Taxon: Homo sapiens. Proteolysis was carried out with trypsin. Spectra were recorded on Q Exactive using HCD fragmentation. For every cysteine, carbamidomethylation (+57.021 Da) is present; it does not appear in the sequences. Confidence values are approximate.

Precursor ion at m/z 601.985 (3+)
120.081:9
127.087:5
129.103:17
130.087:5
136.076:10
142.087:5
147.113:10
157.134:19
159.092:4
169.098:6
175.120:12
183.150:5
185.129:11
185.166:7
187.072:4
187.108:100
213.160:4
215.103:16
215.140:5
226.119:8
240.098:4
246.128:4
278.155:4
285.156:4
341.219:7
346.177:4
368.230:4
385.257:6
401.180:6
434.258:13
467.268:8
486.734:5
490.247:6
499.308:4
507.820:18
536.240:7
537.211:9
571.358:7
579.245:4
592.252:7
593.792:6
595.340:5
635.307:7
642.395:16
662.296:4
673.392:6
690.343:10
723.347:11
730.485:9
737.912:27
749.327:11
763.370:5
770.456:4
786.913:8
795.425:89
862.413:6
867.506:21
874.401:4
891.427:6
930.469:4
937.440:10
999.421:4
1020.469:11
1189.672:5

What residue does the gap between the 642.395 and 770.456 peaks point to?
The separation is 128.061, consistent with glutamine (Q) at residue mass 128.059.

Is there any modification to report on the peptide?
Modified: yes (deamidation on N3).

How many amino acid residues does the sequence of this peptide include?
16 residues in total.

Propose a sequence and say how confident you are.
DVN(+0.98)ERPPQPQASVPLR
Confidence: almost certain

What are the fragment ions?
187.108 → a2
795.425 → y14^2
737.912 → y13^2
867.506 → y8
215.103 → b2
642.395 → y6
434.258 → y8^2
175.120 → y1
937.440 → b8
226.119 → int. PQ
786.913 → y14-NH3^2
571.358 → y5
385.257 → y3
673.392 → y12^2
401.180 → int. N(+0.98)ER
595.340 → y11^2
1189.672 → y11
770.456 → y7
368.230 → y3-NH3